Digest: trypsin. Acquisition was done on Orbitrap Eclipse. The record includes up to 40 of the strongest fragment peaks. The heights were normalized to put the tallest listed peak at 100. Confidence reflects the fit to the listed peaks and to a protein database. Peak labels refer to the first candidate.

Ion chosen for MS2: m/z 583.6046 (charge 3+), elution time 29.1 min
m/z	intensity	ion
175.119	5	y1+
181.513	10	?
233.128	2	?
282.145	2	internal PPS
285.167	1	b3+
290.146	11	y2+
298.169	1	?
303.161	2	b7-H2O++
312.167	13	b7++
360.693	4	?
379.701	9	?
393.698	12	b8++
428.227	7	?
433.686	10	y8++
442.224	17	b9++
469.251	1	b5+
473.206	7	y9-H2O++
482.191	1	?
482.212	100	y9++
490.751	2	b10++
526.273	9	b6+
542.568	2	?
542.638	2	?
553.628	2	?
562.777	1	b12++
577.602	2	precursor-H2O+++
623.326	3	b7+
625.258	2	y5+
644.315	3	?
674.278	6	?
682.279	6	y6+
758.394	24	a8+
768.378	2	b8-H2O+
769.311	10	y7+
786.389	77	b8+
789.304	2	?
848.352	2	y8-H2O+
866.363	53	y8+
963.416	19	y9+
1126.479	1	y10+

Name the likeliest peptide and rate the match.
GRAPSGPYPPSGGYDDR
Est. probability: 99%

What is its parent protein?
Uncharacterized protein (CHLRE_06g307850v5, A0A2K3DRH5), residues 150 to 166.

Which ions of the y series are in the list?
y1, y2, y5, y6, y7, y8, y9 and y10.

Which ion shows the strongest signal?
The peak at m/z 482.212 is assigned to y9++, which represents the last 9 residues (PPSGGYDDR), charge 2+.

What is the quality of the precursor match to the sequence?
Theoretical m/z = 583.6044, thus error = +0.3 ppm.